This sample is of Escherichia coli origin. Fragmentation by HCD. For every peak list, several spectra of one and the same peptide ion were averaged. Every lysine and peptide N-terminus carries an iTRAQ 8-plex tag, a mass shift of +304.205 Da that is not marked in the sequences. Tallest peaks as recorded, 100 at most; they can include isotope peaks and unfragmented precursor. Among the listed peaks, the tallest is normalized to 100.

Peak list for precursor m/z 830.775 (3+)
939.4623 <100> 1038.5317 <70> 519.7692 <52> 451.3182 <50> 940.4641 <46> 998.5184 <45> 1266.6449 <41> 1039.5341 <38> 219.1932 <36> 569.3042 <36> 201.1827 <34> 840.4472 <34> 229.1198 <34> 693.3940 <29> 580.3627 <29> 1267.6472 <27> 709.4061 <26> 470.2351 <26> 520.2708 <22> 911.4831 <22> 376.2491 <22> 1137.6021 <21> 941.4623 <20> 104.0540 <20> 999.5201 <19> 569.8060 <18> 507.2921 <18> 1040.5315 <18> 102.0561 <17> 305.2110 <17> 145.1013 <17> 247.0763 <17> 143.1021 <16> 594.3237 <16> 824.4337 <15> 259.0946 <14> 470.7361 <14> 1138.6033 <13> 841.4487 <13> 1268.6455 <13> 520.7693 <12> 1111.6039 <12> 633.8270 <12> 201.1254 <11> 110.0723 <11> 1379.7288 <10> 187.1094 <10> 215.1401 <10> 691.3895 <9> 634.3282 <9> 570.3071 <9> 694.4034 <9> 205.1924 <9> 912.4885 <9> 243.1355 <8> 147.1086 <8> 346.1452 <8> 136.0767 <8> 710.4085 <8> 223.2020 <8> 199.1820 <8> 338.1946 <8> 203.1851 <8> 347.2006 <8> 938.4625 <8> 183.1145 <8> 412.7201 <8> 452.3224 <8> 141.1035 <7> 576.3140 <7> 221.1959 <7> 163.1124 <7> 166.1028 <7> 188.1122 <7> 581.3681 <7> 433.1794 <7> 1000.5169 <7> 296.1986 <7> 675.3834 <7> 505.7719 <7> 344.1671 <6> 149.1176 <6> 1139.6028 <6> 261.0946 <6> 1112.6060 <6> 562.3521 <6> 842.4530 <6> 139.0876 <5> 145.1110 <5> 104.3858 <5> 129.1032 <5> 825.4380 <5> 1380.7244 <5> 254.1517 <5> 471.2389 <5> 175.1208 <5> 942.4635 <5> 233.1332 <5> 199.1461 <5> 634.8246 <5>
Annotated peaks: 451.3182 y1+ | 580.3627 y2+ | 709.4061 y3+ | 840.4472 y4+ | 911.4831 y5+ | 998.5184 y6+ | 1111.6039 y7+ | 376.2491 b1+ | 507.2921 b2+ | 594.3237 b3+ | 693.3940 b4+ | 824.4337 b5+ | 939.4623 b6+ | 1038.5317 b7+ | 1137.6021 b8+ | 1266.6449 b9+ | 1379.7288 b10+ | 562.3521 y2-H2O+ | 691.3895 y3-H2O+ | 576.3140 b3-H2O+ | 675.3834 b4-H2O+ | 183.1145 int(IS-H2O) | 187.1094 int(SV) | 199.1461 int(VV) | 201.1254 int(IS) | 215.1401 int(EL-CO) | 229.1198 int(VE) | 243.1355 int(EL) | 247.0763 int(MD) | 259.0946 int(EE) | 261.0946 int(ME) | 346.1452 int(VMD) | 433.1794 int(SVMD) | 102.0561 immonium E | 104.0540 immonium M | 305.2110 tag ion | 452.3224 y1+ iso1 | 581.3681 y2+ iso1 | 694.4034 b4+ iso1 | 710.4085 y3+ iso1 | 825.4380 b5+ iso1 | 841.4487 y4+ iso1 | 842.4530 y4+ iso2 | 912.4885 y5+ iso1 | 940.4641 b6+ iso1 | 941.4623 b6+ iso2 | 942.4635 b6+ iso3 | 999.5201 y6+ iso1 | 1000.5169 y6+ iso2 | 1039.5341 b7+ iso1 | 1040.5315 b7+ iso2 | 1112.6060 y7+ iso1 | 1138.6033 b8+ iso1 | 1139.6028 b8+ iso2 | 1267.6472 b9+ iso1 | 1268.6455 b9+ iso2 | 1380.7244 b10+ iso1
Suggested sequence: AMSVMDVVELISAMEEK 0.99
Formula: C93[13C]14H184N24[15N]2O34S3; Intensity explained: 68%; Taxon: Escherichia coli; Residues the ladder does not order: none